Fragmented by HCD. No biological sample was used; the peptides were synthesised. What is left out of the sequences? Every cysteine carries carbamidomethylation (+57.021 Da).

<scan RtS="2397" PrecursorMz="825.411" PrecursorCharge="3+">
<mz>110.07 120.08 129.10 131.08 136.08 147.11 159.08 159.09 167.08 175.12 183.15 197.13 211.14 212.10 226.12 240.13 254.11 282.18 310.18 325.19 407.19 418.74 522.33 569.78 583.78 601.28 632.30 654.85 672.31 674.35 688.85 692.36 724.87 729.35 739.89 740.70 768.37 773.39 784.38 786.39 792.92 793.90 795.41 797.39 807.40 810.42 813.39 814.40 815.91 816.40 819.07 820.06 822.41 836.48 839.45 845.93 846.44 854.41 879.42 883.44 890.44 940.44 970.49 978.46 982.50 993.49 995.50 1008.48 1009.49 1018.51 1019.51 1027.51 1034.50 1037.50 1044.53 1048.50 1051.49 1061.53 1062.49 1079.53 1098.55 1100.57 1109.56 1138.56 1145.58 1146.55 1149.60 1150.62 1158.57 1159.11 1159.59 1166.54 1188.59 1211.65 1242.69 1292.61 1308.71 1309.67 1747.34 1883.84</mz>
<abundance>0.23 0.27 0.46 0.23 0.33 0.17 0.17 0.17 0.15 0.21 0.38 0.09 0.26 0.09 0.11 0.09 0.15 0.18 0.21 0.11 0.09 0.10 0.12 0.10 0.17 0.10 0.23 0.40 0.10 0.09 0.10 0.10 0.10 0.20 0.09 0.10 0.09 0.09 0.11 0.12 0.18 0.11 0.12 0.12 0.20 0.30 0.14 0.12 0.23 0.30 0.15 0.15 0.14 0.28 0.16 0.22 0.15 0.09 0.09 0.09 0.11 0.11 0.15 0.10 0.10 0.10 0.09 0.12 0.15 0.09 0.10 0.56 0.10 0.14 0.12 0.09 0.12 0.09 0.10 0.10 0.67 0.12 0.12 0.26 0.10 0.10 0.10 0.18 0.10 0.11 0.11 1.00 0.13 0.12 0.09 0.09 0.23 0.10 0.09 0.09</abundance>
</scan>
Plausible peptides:
* SAGEEVRGPPGEPLAGMDTTLVYK, firm
Modifications: none | Monoisotopic mass: 2473.2159 Da | Intensity explained: 41% | Bonds covered: 14 of 23 | Measured neutral mass: 2473.211 Da
Peak labels:
- 129.10: y1-H2O+
- 131.08: a2+
- 136.08: Imm-Y
- 147.11: y1+
- 159.08: b2+
- 282.18: int(PLA)
- 310.18: y2+
- 522.33: y4+
- 583.78: b12++
- 632.30: b13++
- 654.85: y12++
- 688.85: b14++
- 729.35: b7+
- 768.37: b8-H2O+
- 786.39: b8+
- 822.41: y7-NH3+
- 839.45: y7+
- 883.44: b9+
- 970.49: y8+
- 1009.49: y9-H2O+
- 1019.51: b11-H2O+
- 1027.51: y9+
- 1037.50: b11+
- 1098.55: y10+
- 1158.57: y22++
- 1166.54: b12+
- 1211.65: y11+
- 1308.71: y12+